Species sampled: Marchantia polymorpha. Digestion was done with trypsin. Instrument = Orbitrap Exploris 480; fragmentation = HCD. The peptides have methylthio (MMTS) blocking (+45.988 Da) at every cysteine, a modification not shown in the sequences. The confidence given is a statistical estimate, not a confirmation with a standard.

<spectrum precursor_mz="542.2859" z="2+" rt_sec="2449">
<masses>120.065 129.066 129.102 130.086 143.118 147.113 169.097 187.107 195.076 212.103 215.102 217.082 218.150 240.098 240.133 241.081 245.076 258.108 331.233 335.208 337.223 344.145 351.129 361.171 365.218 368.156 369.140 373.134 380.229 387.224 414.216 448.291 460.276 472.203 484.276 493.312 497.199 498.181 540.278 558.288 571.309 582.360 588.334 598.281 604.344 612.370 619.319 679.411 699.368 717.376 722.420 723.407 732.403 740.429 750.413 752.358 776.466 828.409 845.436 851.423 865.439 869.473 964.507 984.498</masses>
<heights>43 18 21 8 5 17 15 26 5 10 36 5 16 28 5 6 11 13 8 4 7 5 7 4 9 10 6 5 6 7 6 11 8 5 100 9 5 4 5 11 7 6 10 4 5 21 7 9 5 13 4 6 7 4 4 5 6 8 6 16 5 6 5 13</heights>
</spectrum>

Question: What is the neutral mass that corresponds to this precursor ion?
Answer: The calculation (m/z − 1.00728) × 2 returns 1082.557 Da.

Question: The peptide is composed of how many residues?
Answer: 10 amino acid residues.

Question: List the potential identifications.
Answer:
#1 VDEQKPPGIT 0.99

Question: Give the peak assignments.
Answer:
- y1, 120.065
- a2, 187.107
- b2, 215.102
- DE-CO internal, 217.082
- EQ-H2O internal, 240.098
- DE internal, 245.076
- EQ internal, 258.108
- b3, 344.145
- PPGI internal, 365.218
- DEQ internal, 373.134
- KPPG internal, 380.229
- y4, 387.224
- b4, 472.203
- y5, 484.276
- y6, 612.370
- y7-H2O, 722.420
- y7-NH3, 723.407
- y7, 740.429
- b8, 851.423
- y8, 869.473
- b9, 964.507
- y9, 984.498

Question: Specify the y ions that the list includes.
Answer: y1, y4, y5, y6, y7, y8 and y9.

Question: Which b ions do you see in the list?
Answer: b2, b3, b4, b8 and b9.

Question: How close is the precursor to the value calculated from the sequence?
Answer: m/z (calc) = 542.2877; error = -3.3 ppm.